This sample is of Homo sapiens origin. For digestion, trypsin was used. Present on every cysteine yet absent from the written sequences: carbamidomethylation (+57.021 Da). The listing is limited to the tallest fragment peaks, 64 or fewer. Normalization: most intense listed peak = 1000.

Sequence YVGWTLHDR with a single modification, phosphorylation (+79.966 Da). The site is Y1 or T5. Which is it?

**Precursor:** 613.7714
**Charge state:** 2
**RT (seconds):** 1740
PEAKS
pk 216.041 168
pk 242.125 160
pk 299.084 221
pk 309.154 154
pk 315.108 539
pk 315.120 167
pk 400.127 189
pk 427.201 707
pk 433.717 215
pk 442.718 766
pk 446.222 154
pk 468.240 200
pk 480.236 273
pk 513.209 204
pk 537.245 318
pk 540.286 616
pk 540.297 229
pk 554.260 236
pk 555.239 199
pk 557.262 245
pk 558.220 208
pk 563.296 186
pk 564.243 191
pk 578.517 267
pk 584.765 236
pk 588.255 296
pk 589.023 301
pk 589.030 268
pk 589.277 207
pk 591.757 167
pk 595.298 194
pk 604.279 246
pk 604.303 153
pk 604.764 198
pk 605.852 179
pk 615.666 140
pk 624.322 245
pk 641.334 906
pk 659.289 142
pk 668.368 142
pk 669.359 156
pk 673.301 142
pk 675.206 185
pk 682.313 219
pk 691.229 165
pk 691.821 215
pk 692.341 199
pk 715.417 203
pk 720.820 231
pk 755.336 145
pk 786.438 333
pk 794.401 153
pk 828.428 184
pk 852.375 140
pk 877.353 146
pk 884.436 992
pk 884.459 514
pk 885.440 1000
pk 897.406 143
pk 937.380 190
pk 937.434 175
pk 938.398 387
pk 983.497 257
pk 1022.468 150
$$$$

It is on Y1, making the peptide Y[Phospho]VGWTLHDR. Putting the modification on Y1 matches y7++ at 442.718, y5 at 641.334 and y7 at 884.436; putting it on T5 does not.

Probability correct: 0.99
Ions assigned:
ion	m/z
y3	427.201
y4	540.286
y5	641.334
y7	884.436
y7++	442.718
y8	983.497
b3	400.127
b7	937.380
y7-H2O++	433.717
a1	216.041
a2	315.108
prec-H2O++	604.764
y7 13C	885.440